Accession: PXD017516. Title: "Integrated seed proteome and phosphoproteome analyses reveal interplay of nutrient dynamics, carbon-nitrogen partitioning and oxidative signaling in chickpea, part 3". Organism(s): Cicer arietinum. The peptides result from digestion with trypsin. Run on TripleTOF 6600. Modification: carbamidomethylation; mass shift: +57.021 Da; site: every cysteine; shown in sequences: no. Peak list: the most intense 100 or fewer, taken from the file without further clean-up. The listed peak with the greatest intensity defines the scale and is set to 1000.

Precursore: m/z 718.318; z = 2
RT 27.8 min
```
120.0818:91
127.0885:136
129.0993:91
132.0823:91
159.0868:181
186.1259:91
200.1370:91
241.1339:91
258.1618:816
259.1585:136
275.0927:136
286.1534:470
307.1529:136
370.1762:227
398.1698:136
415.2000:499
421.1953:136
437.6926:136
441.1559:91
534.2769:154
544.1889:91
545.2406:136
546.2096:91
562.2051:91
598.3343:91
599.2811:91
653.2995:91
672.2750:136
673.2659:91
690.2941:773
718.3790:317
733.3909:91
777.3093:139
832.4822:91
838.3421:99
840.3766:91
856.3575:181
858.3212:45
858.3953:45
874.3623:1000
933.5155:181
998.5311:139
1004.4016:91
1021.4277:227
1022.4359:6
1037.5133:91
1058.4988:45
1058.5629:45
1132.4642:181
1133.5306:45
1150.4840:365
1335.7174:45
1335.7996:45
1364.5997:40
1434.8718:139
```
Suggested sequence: WVEFPSPGDNCK [very likely, 90%]
Modified residues: only the fixed ones
Monoisotopic mass: 1434.6238 Da
Share of listed intensity explained: 55%
Backbone bonds with an ion: 5 of 11
Source protein: Nitrile-specifier protein 5 (LOC101493578, A0A1S2XG16)
Position in protein: 161-172
Protein's organism: Cicer arietinum
Residues whose order the peaks leave open: W1-V2, P7-K12
Peak annotations: 120.0818 [imm F], 258.1618 [a2], 286.1534 [b2], 415.2000 [b3], 437.6926 [y8++], 672.2750 [y6-H2O], 673.2659 [y6-NH3], 690.2941 [y6], 777.3093 [y7], 856.3575 [y8-H2O], 874.3623 [y8], 1004.4016 [y9-NH3], 1021.4277 [y9], 1022.4359 [y9 13C], 1132.4642 [y10-H2O], 1150.4840 [y10]